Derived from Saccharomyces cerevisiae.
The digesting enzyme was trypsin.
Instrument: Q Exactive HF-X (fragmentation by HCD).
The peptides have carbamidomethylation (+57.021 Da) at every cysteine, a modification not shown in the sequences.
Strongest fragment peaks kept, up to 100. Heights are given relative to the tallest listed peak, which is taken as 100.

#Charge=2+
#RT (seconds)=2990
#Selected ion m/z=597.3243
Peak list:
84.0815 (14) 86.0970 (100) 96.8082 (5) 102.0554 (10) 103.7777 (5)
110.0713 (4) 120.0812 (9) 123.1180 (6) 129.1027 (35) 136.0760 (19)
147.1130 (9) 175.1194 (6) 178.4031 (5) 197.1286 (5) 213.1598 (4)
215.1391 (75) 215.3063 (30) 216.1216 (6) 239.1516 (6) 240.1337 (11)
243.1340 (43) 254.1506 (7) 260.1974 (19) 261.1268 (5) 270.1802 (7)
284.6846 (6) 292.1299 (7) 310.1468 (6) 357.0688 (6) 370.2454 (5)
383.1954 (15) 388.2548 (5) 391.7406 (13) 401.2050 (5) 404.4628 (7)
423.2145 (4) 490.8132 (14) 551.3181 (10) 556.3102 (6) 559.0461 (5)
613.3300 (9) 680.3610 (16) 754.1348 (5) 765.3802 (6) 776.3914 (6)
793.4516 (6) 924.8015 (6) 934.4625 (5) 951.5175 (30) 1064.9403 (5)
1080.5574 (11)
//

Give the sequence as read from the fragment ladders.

In neutral form, the 2+ precursor at m/z 597.3243 has a mass of 1192.634 Da.

We read the y series from the C-terminus, starting from water plus a proton (19.018):
y2 260.1974: +241.1796 = maybe K + L/I; order not shown
y3 388.2548: +128.0574 = Q
y4 551.3181: +163.0633 = Y
y5 680.3610: +129.0429 = E
y6 793.4516: +113.0906 = L/I
y8 951.5175: +158.0659 = maybe A + S, or G + T; order not shown
y9 1080.5574: +129.0399 = E
Remainder from the last y ion to MH+: 113.08 = L/I

b ions: N-terminus first, starting mass one proton (1.007):
b2 243.1340: +242.1267 = maybe E + L/I, or K + N; order not shown
b4 401.2050: +158.0710 = maybe A + S, or G + T; order not shown
b? 934.4625: +533.2575 = a stretch that the mass alone does not identify
Remaining mass between the last b ion and MH+ - H2O: 241.17 = maybe K + L/I; order not shown

Putting the steps together: LE(158.0710 Da)LEYQ(241.1796 Da). This is not a full sequence. L is written for L/I.

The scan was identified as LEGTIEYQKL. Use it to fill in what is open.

GT weighs 158.069, for the gap of 158.0710.
KL weighs 241.179, for the gap of 241.1796.
The peptide's calculated mass is 1192.634 Da.

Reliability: 99%
What each peak is:
260.1974  y2
388.2548  y3
551.3181  y4
680.3610  y5
793.4516  y6
951.5175  y8
1080.5574  y9
243.1340  b2
401.2050  b4
934.4625  b8
370.2454  y3-H2O
383.1954  b4-H2O
215.1391  a2
292.1299  internal YQ
84.0815  immonium K-NH3
86.0970  immonium L/I
102.0554  immonium E
136.0760  immonium Y